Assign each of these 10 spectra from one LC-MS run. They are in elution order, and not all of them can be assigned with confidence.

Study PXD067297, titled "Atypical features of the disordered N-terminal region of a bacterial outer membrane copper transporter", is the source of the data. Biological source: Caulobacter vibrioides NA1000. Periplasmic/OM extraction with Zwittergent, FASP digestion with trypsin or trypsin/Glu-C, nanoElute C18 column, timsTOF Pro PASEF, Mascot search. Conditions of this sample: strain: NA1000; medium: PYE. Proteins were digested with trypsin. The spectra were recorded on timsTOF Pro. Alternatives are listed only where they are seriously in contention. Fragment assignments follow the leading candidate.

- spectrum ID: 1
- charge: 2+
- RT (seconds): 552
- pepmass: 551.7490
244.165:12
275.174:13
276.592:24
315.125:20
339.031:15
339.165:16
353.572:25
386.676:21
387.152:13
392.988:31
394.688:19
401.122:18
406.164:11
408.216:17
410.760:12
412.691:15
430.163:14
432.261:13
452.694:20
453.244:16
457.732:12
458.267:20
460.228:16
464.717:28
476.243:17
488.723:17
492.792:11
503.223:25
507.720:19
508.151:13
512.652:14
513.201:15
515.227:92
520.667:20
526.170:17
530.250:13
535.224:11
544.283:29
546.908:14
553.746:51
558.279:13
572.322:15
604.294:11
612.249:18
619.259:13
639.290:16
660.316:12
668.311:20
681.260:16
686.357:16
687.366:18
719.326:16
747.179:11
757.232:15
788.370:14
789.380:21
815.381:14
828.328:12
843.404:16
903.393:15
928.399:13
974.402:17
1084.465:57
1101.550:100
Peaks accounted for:
275.17: y2
394.69: y6(2+)
507.72: y9-NH3(2+)
681.26: b7
788.37: y6
828.33: b8
903.39: y7
Likeliest peptide: AGADNDHFQK - 55%

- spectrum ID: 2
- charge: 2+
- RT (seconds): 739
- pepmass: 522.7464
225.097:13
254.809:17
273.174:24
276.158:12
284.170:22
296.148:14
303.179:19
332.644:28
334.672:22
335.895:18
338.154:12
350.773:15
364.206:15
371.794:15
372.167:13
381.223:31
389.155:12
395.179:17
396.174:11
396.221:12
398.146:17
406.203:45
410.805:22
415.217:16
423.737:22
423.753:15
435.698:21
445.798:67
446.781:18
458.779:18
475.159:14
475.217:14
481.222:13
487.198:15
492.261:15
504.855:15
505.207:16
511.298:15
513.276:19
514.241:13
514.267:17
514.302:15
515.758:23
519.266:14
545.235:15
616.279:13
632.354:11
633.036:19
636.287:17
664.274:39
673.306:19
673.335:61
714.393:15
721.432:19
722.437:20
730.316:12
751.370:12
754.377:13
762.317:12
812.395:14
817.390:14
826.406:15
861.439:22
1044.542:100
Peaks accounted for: none made
Likeliest peptide: unknown

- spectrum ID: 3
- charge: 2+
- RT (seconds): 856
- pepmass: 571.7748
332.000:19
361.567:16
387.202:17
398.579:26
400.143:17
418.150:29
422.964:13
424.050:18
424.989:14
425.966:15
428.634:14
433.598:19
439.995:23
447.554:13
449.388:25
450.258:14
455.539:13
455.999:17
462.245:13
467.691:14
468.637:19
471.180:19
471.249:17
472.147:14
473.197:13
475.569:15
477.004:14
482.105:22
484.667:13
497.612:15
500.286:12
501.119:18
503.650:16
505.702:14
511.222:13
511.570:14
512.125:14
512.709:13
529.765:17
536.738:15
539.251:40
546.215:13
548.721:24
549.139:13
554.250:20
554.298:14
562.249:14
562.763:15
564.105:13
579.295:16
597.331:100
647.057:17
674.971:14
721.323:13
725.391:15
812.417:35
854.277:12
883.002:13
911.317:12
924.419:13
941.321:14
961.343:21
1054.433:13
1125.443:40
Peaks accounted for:
387.20: y3
400.14: b4-H2O
418.15: b4
500.29: y4
546.22: b5
562.76: precursor-H2O(2+)
597.33: y5
725.39: y6
812.42: y7
Likeliest peptide: SDQSQPLPDR - 99%
Mods: none
Source protein: Pyridoxine/pyridoxamine 5'-phosphate oxidase (pdxH, B8H292)

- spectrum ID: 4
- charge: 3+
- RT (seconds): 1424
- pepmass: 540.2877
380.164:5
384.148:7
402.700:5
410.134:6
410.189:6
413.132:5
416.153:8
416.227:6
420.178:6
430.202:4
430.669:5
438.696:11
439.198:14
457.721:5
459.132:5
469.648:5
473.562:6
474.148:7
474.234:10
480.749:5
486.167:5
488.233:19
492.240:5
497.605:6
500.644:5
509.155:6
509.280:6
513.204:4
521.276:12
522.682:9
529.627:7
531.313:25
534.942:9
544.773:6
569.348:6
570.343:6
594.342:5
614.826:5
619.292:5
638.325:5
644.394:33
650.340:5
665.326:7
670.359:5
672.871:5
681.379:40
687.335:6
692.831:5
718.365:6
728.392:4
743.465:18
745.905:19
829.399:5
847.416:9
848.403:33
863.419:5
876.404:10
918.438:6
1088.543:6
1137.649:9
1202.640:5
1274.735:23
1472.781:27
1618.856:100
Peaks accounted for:
380.16: b7-H2O(2+)
438.70: b8(2+)
488.23: b9(2+)
521.28: y14(3+)
531.31: y5
544.77: b10(2+)
644.39: y6
672.87: y12-NH3(2+)
681.38: y12(2+)
687.34: b13(2+)
743.47: y7
745.91: y13(2+)
876.40: b8
1088.54: b10
1137.65: y10
1274.74: y11
1472.78: y13-H2O
1618.86: precursor
Likeliest peptide: GAESHH(+57.02)TVVLIDGVK - 55%; else GAESH(+57.02)HTVVLIDGVK - 15%
The doubt is over which residue is modified.

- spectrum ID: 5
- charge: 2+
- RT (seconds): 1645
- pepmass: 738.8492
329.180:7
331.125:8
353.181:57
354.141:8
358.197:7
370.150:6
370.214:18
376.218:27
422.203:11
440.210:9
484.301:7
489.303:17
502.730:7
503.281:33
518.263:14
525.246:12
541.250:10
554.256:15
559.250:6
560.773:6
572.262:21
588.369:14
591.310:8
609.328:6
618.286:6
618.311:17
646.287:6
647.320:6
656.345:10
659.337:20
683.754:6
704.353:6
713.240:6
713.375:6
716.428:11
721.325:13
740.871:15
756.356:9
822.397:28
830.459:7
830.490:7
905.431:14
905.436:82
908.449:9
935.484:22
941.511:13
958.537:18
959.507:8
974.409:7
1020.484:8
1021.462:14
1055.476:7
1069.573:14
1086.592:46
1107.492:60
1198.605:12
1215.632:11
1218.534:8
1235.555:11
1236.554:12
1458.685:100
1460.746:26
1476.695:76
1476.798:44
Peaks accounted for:
329.18: y3-H2O
331.13: internal QSD
353.18: b3-NH3
370.21: b3
440.21: b4-NH3
503.28: y5
554.26: y10(2+)
559.25: internal PW(+3.99)DGV
572.26: b5
618.29: y11(2+)
618.31: y6
905.44: y8
974.41: b8
1107.49: y10
1218.53: y11-NH3
1235.56: y11
1236.55: y11 M+1
1476.70: precursor
Likeliest peptide: QLQSDPW(+3.99)DGVEAK - 40%

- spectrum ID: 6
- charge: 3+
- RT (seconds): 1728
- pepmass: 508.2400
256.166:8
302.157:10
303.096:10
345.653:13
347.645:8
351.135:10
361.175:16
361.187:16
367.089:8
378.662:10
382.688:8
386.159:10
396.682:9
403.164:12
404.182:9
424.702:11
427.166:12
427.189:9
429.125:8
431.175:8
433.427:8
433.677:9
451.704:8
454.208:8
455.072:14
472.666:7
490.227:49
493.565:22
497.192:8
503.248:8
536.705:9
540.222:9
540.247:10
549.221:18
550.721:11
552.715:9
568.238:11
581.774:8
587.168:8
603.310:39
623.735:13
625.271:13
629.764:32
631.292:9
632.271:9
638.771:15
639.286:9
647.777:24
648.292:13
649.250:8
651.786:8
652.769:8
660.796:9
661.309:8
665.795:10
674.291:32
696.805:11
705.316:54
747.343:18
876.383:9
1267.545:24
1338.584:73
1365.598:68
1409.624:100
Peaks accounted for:
256.17: b3
302.16: y5(2+)
361.19: y3
490.23: y4
540.22: y9-H2O(2+)
549.22: y9(2+)
603.31: y5
625.27: y11-H2O(2+)
660.80: y12-H2O(2+)
696.81: y13-NH3(2+)
705.32: y13(2+)
1267.55: y11
1338.58: y12
1409.62: y13
Likeliest peptide: IAAAVPETEIEGER plus a calcium ion in place of two protons (+37.947 Da), site not determined - 90%
Source protein: Aldo/keto reductase family protein (CCNA_03097, A0A0H3CCD3)

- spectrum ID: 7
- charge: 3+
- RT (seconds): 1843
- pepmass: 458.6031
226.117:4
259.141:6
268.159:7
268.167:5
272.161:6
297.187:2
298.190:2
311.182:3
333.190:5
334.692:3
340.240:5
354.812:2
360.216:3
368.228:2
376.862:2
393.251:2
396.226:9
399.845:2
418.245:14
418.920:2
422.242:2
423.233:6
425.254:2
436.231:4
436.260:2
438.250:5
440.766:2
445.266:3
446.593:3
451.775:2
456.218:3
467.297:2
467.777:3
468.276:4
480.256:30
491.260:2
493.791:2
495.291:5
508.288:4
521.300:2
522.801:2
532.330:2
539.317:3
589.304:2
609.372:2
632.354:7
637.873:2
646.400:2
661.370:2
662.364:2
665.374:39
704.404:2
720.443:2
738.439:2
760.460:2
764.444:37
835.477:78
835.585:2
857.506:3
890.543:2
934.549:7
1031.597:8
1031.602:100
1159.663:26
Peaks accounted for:
226.12: internal GAP
259.14: y2-NH3
268.17: internal APV
272.16: b3
333.19: y5(2+)
418.25: y7(2+)
422.24: b5-H2O
423.23: y3
467.78: y8(2+)
480.26: y4
491.26: internal K(+57.02)GFT
521.30: b6-H2O
539.32: b6
609.37: internal PVAVK(+57.02)G
665.37: y5
764.44: y6
835.48: y7
934.55: y8
1031.60: y9
1159.66: y11
Likeliest peptide: TLGAPVAVK(+57.02)GFTR - 90%
Mods: carbamidomethylation on K9
Source protein: Elongation factor Ts (tsf, B8GWS2)

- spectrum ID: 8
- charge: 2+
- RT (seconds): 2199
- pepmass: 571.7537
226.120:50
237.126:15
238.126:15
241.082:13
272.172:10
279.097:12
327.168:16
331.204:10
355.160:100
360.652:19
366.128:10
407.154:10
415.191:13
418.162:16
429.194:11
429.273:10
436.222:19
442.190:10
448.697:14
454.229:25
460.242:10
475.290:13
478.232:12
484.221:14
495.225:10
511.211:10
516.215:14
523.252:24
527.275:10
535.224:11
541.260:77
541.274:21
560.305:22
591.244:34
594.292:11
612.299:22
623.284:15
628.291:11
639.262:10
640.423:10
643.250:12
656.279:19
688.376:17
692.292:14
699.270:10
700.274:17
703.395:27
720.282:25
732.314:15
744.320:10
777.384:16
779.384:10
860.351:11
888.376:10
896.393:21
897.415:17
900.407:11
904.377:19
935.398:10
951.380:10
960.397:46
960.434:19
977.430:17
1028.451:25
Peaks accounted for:
237.13: y2
279.10: b2
366.13: b3
591.24: b5
692.29: a6
720.28: b6
777.38: y7
888.38: b8-H2O
960.40: b9-NH3
977.43: b9
Likeliest peptide: DYSPQEVSAF - 99%
Mods: none
Source protein: Chaperone protein DnaK (dnaK, P20442)

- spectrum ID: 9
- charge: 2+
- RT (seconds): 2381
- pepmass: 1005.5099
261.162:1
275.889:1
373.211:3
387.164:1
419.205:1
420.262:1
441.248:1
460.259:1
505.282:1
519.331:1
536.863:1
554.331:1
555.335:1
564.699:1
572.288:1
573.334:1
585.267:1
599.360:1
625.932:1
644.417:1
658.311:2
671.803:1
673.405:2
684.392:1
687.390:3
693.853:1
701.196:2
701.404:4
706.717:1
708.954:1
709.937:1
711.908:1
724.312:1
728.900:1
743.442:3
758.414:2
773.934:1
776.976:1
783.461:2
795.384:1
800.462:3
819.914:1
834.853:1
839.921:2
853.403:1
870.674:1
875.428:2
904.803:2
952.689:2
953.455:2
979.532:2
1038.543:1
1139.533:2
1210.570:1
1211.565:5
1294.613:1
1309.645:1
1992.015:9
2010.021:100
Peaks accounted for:
261.16: b2
373.21: y3
658.31: y6
673.41: a7
701.40: b7
783.46: b8-NH3
795.38: y14-H2O(2+)
800.46: b8
839.92: y15(2+)
875.43: y16(2+)
953.46: y8
1139.53: y9
1210.57: y10
1309.65: y11
Likeliest peptide: FLAAQGLVAWTH(+57.02)GNNPEK - 30%

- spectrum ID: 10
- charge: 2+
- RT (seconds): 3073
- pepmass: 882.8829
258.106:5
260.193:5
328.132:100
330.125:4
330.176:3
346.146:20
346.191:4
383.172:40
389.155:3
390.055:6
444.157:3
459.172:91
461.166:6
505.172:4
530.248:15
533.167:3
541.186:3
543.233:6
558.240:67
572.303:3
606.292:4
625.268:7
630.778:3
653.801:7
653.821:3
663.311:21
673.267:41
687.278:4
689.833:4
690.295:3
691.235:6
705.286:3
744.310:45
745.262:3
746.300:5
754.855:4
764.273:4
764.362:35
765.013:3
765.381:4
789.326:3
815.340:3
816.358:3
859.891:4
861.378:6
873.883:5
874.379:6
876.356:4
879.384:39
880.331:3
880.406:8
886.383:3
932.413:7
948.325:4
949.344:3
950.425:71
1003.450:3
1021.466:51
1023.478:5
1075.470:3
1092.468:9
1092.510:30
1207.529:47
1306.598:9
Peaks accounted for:
260.19: y2
328.13: b3
346.15: internal MVD
459.17: b4
530.25: a5
558.24: b5
606.29: y5
653.80: y13(2+)
663.31: y6
673.27: b6
744.31: b7
764.36: y7
815.34: b8
861.38: y8-H2O
873.88: precursor-H2O(2+)
874.38: precursor-NH3(2+)
879.38: y8
886.38: b9
932.41: y9-H2O
950.43: y9
1003.45: y10-H2O
1021.47: y10
1075.47: y11-NH3
1092.51: y11
1207.53: y12
1306.60: y13
Likeliest peptide: C(+39.99)LAMVDAAADTGC(+57.02)DAIK - 70%